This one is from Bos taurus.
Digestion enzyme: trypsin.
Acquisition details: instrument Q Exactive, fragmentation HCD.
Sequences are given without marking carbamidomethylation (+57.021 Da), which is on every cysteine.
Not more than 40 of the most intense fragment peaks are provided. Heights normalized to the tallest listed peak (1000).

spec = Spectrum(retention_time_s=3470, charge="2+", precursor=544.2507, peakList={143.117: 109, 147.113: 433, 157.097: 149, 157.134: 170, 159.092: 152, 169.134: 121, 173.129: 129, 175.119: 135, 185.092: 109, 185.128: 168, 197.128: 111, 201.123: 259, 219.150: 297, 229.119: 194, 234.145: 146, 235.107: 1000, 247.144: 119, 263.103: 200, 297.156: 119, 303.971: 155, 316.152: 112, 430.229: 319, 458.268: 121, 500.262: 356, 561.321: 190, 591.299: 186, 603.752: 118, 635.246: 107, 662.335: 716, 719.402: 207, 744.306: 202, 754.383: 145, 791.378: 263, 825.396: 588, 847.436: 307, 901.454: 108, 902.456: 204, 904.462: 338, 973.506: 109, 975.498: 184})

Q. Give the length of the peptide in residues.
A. Number of residues: 9.

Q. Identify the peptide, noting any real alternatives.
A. DFYADLESK (confidence 99%)

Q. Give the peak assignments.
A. a2 (235.107), y6 (662.335), y7 (825.396), y1 (147.113), b2 (263.103), y5 (591.299), y2 (234.145)

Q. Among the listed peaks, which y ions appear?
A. y1, y2, y5, y6 and y7.

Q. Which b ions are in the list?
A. b2.